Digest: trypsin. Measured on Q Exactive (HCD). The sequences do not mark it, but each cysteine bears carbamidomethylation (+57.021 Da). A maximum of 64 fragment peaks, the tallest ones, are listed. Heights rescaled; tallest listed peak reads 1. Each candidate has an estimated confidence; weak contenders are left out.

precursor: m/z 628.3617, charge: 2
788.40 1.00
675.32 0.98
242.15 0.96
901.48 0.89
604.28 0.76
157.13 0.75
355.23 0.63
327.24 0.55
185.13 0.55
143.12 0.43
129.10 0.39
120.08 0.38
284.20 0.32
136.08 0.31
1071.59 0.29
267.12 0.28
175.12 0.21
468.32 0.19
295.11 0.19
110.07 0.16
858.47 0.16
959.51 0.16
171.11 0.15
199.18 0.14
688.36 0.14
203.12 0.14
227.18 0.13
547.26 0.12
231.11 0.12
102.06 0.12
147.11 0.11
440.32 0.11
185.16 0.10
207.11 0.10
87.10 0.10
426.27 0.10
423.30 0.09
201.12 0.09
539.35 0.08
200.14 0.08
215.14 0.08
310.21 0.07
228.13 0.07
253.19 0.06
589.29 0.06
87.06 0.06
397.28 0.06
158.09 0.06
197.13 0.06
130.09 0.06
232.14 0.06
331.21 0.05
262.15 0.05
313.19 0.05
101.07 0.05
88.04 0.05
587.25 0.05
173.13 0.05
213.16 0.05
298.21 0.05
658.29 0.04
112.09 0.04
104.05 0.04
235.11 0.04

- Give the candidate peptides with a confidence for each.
  AIGIILAGGNNSR, probability 0.99

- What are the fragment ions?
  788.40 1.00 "y8+"
675.32 0.98 "y7+"
242.15 0.96 "b3+"
901.48 0.89 "y9+"
604.28 0.76 "y6+"
157.13 0.75 "a2+"
355.23 0.63 "b4+"
327.24 0.55 "a4+"
185.13 0.55 "b2+"
143.12 0.43 "internal IG-CO"
129.10 0.39 "unassigned"
120.08 0.38 "unassigned"
284.20 0.32 "internal IGI"
136.08 0.31 "unassigned"
1071.59 0.29 "y11+"
267.12 0.28 "unassigned"
175.12 0.21 "y1+"
468.32 0.19 "b5+"
295.11 0.19 "unassigned"
110.07 0.16 "unassigned"
858.47 0.16 "unassigned"
959.51 0.16 "unassigned"
171.11 0.15 "internal IG"
199.18 0.14 "internal II-CO"
688.36 0.14 "unassigned"
203.12 0.14 "unassigned"
227.18 0.13 "internal II"
547.26 0.12 "y5+"
231.11 0.12 "unassigned"
102.06 0.12 "unassigned"
147.11 0.11 "unassigned"
440.32 0.11 "a5+"
185.16 0.10 "unassigned"
207.11 0.10 "unassigned"
87.10 0.10 "unassigned"
426.27 0.10 "unassigned"
423.30 0.09 "unassigned"
201.12 0.09 "unassigned"
539.35 0.08 "unassigned"
200.14 0.08 "unassigned"
215.14 0.08 "unassigned"
310.21 0.07 "unassigned"
228.13 0.07 "unassigned"
253.19 0.06 "unassigned"
589.29 0.06 "unassigned"
87.06 0.06 "imm. N"
397.28 0.06 "internal IGII"
158.09 0.06 "y1-NH3+"
197.13 0.06 "unassigned"
130.09 0.06 "unassigned"
232.14 0.06 "unassigned"
331.21 0.05 "unassigned"
262.15 0.05 "y2+"
313.19 0.05 "unassigned"
101.07 0.05 "unassigned"
88.04 0.05 "unassigned"
587.25 0.05 "y6-NH3+"
173.13 0.05 "unassigned"
213.16 0.05 "unassigned"
298.21 0.05 "internal ILA"
658.29 0.04 "y7-NH3+"
112.09 0.04 "imm. R-NH3"
104.05 0.04 "unassigned"
235.11 0.04 "unassigned"